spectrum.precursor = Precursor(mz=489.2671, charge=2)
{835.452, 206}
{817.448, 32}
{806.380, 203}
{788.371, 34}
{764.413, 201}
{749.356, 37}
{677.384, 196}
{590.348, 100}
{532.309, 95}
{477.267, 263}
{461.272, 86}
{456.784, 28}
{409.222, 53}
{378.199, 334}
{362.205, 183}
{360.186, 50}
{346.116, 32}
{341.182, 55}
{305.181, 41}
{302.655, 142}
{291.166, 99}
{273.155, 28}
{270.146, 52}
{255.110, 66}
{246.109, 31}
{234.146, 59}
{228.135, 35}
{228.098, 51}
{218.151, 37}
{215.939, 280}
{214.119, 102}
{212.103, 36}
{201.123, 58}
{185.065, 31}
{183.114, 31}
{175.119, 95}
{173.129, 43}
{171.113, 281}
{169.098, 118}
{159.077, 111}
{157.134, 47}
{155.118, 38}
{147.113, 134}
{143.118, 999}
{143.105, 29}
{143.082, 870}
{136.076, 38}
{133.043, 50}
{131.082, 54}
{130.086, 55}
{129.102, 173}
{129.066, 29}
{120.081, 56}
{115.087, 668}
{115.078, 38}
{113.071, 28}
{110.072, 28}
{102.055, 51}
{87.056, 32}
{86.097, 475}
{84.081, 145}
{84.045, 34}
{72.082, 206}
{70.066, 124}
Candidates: {"AAASSIVSGSK": "99%"}
Mods: none | Bonds covered: 9 of 10
Assigned peaks:
mz,ion
147.11,y1 +K
234.15,y2 +S
291.17,y3 +G
378.20,y4 +S
477.27,y5 +V
590.35,y6 +I
677.38,y7 +S
764.41,y8 +S
835.45,y9 +A
143.08,b2 +AA
214.12,b3 +A
129.10,y1-H2O
130.09,y1-NH3
273.16,y3-H2O
360.19,y4-H2O
817.45,y9-H2O
409.22,y9-H2O²⁺
115.09,a2
131.08,AS-CO internal
159.08,AS internal
173.13,SI-CO internal
183.11,SI-H2O internal
201.12,SI internal
228.10,ASS-H2O internal
246.11,ASS internal
72.08,imm V
84.08,imm K-NH3
86.10,imm L/I

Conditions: The sample derives from Echinococcus multilocularis. Experimental condition: material: metacestode vesicle tissue; method: nanoLC C18, Q Exactive, data-dependent label-free. The enzyme used for digestion was trypsin. Fragment ions were generated by HCD.